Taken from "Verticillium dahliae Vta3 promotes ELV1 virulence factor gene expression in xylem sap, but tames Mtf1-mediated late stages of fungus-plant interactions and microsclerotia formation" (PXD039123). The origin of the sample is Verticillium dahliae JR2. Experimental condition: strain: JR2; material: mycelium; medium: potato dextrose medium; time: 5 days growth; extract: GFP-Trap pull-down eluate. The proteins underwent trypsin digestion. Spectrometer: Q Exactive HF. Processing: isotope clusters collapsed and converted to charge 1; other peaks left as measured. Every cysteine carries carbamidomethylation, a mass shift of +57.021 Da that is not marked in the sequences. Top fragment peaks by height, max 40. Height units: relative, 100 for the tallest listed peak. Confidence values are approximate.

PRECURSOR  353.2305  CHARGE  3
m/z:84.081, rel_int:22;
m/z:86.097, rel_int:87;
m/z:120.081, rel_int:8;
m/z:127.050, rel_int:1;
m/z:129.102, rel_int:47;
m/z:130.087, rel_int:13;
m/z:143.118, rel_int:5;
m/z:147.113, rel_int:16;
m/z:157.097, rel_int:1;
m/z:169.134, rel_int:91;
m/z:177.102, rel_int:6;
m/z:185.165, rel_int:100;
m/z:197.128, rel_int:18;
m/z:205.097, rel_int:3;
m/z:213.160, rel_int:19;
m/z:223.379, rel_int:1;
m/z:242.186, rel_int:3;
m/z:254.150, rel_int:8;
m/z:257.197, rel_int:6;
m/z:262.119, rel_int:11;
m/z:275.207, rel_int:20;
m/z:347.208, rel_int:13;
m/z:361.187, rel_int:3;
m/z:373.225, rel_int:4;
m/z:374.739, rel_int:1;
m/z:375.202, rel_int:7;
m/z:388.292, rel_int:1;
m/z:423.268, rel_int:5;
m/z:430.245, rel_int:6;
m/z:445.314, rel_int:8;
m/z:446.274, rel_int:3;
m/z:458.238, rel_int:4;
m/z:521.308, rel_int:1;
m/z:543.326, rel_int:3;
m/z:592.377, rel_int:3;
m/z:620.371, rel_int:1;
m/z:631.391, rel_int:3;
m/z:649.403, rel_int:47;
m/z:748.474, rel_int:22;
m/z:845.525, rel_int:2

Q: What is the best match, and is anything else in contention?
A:
1. LVPVGFGIKK | 99%

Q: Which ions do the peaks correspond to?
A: 84.081 = imm K-NH3, 86.097 = imm L/I, 120.081 = imm F, 129.102 = y1-H2O+, 130.087 = y1-NH3+, 147.113 = y1+, 157.097 = int VG, 169.134 = int VP-CO, 177.102 = int GF-CO, 185.165 = a2+, 197.128 = int VP, 205.097 = int GF, 213.160 = b2+, 242.186 = int IK, 254.150 = int PVG, 257.197 = y2-H2O+, 262.119 = int GFG, 275.207 = y2+, 361.187 = int VGFG, 374.739 = y7++, 375.202 = int GFGI, 388.292 = y3+, 423.268 = y8++, 445.314 = y4+, 446.274 = int FGIK, 458.238 = int PVGFG, 592.377 = y5+, 649.403 = y6+, 748.474 = y7+, 845.525 = y8+

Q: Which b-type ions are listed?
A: b2.

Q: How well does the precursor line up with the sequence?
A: The m/z should be 353.2305 in theory, so the error is +0.1 ppm.

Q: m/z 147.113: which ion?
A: The identity of the m/z 147.113 peak is y1+: the last residue (K), charge 1+.

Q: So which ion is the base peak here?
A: m/z 185.165 corresponds to a2+, i.e. the first 2 residues (LV), charge 1+, minus CO.